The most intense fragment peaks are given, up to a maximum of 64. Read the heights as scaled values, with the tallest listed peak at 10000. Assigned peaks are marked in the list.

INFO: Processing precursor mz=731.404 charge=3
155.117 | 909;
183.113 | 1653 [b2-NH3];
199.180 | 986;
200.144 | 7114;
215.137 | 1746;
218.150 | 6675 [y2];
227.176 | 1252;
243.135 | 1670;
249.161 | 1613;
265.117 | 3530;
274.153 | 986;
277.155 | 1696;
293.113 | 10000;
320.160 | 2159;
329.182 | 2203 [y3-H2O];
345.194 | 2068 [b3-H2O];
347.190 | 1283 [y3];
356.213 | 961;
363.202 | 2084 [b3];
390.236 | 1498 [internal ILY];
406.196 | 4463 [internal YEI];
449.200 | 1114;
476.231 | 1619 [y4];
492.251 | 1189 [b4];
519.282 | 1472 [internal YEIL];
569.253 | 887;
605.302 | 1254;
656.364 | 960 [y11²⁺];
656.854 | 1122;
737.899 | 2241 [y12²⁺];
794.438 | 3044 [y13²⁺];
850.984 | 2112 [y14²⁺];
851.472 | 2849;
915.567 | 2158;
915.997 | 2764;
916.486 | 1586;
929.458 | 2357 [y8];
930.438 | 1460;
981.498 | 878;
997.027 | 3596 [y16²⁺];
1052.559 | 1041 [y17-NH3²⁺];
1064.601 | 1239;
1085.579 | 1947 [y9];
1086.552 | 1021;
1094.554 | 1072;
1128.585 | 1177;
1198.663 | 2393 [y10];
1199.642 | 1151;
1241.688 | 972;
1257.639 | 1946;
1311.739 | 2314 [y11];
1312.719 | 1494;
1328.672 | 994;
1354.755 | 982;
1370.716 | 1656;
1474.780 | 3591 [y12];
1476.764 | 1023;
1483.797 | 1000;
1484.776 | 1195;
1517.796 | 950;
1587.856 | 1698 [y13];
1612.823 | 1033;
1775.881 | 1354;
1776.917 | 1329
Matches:
* AKYEILYIIRPNIEEEAK, probability 0.99
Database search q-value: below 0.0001; Species: Streptococcus pneumoniae

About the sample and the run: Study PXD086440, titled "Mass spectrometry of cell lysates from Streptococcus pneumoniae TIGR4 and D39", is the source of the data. Species in the dataset: Streptococcus pneumoniae TIGR4 and Streptococcus pneumoniae D39. Conditions of this sample: strain: TIGR4; genotype: wild type; material: cell lysate; extract: size-exclusion fractions 4-5, >10 kDa, SDS-PAGE band. The proteins underwent trypsin digestion. Which instrument? Q Exactive HF.